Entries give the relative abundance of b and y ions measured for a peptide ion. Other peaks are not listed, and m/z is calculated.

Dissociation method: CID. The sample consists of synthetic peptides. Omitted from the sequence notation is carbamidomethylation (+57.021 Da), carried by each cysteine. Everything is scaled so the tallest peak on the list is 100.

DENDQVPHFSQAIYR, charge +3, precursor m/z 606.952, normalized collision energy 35
245.077 <14%> b_2
338.182 <1%> y_2
359.120 <2%> b_3
451.266 <2%> y_3
474.147 <6%> b_4
511.264 <18%> y_8++
522.303 <4%> y_4
559.791 <100%> y_9++
585.247 <6%> b_10++
609.325 <1%> y_10++
649.276 <2%> b_11++
650.362 <3%> y_5
673.354 <10%> y_11++
684.794 <7%> b_12++
701.274 <10%> b_6
730.868 <17%> y_12++
737.394 <4%> y_6
787.889 <83%> y_13++
884.462 <5%> y_7
1118.574 <4%> y_9

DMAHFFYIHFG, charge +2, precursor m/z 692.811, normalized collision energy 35
223.108 <3%> y_2
247.075 <1%> b_2
318.112 <2%> b_3
360.167 <15%> y_3
455.171 <10%> b_4
456.689 <2%> b_7++
473.251 <4%> y_4
534.259 <32%> y_8++
569.777 <9%> y_9++
581.761 <100%> b_9++
602.239 <15%> b_5
635.297 <18%> y_10++
636.314 <13%> y_5
655.295 <52%> b_10++
749.308 <11%> b_6
783.382 <18%> y_6
912.371 <15%> b_7
930.451 <26%> y_7
1025.455 <49%> b_8
1067.510 <7%> y_8
1138.547 <2%> y_9
1162.514 <8%> b_9

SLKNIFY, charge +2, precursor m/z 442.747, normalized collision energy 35
182.081 <52%> y_1
201.123 <9%> b_2
329.150 <20%> y_2
352.211 <15%> b_6++
399.231 <2%> y_6++
556.277 <20%> y_4
684.372 <26%> y_5
703.414 <100%> b_6